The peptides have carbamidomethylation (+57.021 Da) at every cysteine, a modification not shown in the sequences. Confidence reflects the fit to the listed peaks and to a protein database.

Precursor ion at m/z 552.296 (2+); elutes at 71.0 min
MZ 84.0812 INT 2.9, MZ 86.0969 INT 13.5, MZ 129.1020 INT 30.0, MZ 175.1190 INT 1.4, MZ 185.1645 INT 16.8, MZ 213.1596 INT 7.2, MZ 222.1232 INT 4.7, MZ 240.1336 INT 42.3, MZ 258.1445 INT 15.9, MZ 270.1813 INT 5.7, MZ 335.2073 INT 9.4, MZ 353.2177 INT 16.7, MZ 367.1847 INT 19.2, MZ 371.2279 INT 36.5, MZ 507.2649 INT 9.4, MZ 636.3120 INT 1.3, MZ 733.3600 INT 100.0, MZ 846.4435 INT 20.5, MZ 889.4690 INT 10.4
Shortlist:
#1 EKLPEGFQR	secure
Chemical formula: C49H78N14O15
Monoisotopic mass: 1102.5771 Da
Share of listed intensity explained: 77%
Bond coverage: 5 of 8
Protein: Acetyl-coenzyme A carboxylase carboxyl transferase subunit beta (accD, Q88LD9)
Protein positions: 243-251
Neutral mass: 1102.577 Da
Peaks accounted for:
84.0812 → immonium K-NH3
86.0969 → immonium L/I
175.1190 → y1+
240.1336 → b2-H2O+
258.1445 → b2+
353.2177 → b3-H2O+
367.1847 → y6++
371.2279 → b3+
507.2649 → y4+
636.3120 → y5+
733.3600 → y6+
846.4435 → y7+

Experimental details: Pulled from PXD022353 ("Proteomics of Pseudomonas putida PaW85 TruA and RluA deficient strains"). organism=Pseudomonas putida KT2440. The sample: strain: PaW85 (KT2440 isogenic); material: whole cells; genotype: truA deletion; medium: M9 glucose + casamino acids; time: mid-log phase. Proteolysis: trypsin. Run on LTQ Orbitrap XL.